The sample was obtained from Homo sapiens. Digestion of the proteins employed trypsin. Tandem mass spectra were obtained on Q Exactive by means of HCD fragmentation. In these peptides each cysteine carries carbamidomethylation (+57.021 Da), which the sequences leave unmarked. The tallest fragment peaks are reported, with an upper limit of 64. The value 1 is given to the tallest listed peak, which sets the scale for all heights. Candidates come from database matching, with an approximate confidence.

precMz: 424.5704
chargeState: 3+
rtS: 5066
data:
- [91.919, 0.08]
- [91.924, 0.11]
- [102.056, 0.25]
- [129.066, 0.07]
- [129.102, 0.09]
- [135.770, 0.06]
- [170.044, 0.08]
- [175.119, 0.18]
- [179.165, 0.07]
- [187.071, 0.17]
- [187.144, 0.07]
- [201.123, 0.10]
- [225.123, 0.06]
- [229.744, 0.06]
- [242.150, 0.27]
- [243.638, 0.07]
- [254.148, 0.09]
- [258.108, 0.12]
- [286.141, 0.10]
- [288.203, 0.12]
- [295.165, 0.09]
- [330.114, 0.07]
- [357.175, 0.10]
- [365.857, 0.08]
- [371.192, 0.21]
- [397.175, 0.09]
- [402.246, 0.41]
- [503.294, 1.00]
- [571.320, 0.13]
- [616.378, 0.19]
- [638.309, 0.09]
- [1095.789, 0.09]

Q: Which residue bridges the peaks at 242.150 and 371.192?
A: Delta = 129.042; match: glutamate (E) (residue mass 129.043).

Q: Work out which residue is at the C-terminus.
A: R = arginine.

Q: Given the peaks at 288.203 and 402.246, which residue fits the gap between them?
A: Subtraction gives 114.043, which matches the residue mass of asparagine (N) (114.043).

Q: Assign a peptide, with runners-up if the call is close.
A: IQEVGEITNLR (99%)

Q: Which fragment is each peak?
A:
* 175.119 = y1
* 288.203 = y2
* 402.246 = y3
* 503.294 = y4
* 616.378 = y5
* 242.150 = b2
* 371.192 = b3
* 243.638 = y4-17(2+)
* 225.123 = b2-17
* 638.309 = b6-18
* 187.071 = int GE
* 258.108 = int QE
* 286.141 = int EVG
* 357.175 = int QEV
* 102.056 = imm E

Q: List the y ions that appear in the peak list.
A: y1, y2, y3, y4 and y5.